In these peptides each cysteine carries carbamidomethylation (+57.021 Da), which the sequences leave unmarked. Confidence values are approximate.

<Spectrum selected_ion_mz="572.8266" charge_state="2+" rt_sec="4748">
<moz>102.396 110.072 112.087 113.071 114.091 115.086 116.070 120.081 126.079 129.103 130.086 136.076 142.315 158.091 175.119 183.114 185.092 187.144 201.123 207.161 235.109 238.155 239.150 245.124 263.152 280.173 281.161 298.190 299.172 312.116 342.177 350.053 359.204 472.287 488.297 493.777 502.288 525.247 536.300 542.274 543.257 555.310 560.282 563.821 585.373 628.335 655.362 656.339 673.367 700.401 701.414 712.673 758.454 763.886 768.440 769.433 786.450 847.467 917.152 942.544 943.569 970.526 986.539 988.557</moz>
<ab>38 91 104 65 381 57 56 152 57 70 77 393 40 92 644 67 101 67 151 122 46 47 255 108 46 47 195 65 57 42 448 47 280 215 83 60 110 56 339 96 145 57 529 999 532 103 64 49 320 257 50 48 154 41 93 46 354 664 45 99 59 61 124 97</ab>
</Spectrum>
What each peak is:
m/z 175.119: y1 +R
m/z 359.204: y3 +PS
m/z 472.287: y4 +L
m/z 585.373: y5 +I
m/z 700.401: y6 +D
m/z 847.467: y7 +F
m/z 502.288: y8 2+ +R
m/z 298.190: b2 +[+42.0106]-VR
m/z 560.282: b4 +FD
m/z 673.367: b5 +I
m/z 786.450: b6 +L
m/z 970.526: b8 +PS
m/z 158.091: y1-NH3
m/z 245.124: y2-NH3
m/z 342.177: y3-NH3
m/z 986.539: y8-NH3
m/z 493.777: y8-NH3 2+
m/z 280.173: b2-H2O
m/z 281.161: b2-NH3
m/z 542.274: b4-H2O
m/z 543.257: b4-NH3
m/z 655.362: b5-H2O
m/z 656.339: b5-NH3
m/z 768.440: b6-H2O
m/z 114.091: a1
m/z 758.454: a6
m/z 942.544: a8
m/z 563.821: prec-H2O 2+
m/z 185.092: internal PS
m/z 112.087: immonium R-NH3
m/z 120.081: immonium F
Best match: [+42.0106]-VRFDILPSR
Posterior probability: 99%
Mods: acetylation on the N-terminus
Formula: C52H85N15O14
Mass error: -1.2 ppm
Backbone bonds with an ion: 7 of 8
Source protein: Protein-glutamine gamma-glutamyltransferase E (TGM3, Q08188)
Measured neutral mass: 1143.639 Da
Order not fixed by the main ion series: P7-S8

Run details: Organism(s): Homo sapiens. Enzyme: trypsin. Precursor fragmentation: HCD.